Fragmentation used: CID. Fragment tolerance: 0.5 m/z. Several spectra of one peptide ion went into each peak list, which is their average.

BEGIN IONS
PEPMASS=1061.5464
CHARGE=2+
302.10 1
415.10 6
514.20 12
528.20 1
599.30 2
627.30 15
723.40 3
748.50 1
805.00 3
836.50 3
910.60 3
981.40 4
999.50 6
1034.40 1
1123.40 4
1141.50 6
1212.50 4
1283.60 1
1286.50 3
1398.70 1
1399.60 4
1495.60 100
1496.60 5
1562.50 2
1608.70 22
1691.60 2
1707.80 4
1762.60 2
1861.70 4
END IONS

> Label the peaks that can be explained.
* 723.40 = y6
* 836.50 = y7 +I
* 999.50 = y8 +Y
* 1141.50 = y10 +AA
* 1212.50 = y11 +A
* 1283.60 = y12 +A
* 1495.60 = y14 +PD
* 1608.70 = y15 +I
* 805.00 = y15(2+)
* 1707.80 = y16 +V
* 302.10 = b2 +DW
* 415.10 = b3 +L
* 514.20 = b4 +V
* 627.30 = b5 +I
* 910.60 = b8 +PDA
* 1286.50 = b12
* 1399.60 = b13 +I
* 1691.60 = b15 +YE
* 1861.70 = b17 +AV
* 1034.40 = b10-H2O
* 1496.60 = y14 13C

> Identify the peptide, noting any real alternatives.
DWLVIPDAAAAYIYEAVNK
Match probability: 99%
Lower-ranked matches: none